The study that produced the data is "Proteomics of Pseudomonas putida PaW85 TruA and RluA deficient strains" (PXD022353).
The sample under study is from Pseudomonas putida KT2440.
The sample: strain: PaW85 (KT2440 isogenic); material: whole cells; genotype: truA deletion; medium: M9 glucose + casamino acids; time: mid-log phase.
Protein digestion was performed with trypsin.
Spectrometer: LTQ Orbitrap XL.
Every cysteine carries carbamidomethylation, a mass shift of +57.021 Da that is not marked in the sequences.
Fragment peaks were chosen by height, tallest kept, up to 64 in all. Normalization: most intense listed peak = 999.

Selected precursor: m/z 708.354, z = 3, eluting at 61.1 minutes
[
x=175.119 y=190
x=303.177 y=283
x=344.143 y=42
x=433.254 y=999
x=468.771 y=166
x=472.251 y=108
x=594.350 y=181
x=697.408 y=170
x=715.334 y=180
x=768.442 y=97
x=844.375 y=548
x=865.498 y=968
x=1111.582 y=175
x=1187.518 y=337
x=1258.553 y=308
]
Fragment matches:
y1 +R 175.119
y6 697.408
y7 +A 768.442
y8 +P 865.498
y8(2+) 433.254
y9(2+) +A 468.771
b4 472.251
b6 +NE 715.334
b7 +E 844.375
b10 +LDD 1187.518
b11 +A 1258.553
internal LDD 344.143
Proposed peptides:
  RLSDNEELDDAPASAHVKR [90%]
PTMs: none
Calculated monoisotopic mass: 2122.0403 Da
Intensity explained: 87%
Bond coverage: 8 of 18
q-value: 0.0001
Protein match: Dyp-type peroxidase family protein (PP_3248, Q88HV5)
Position in protein: 182-200
Order not fixed by the main ion series: R1-D4, N5-E6, L8-D10, S14-K18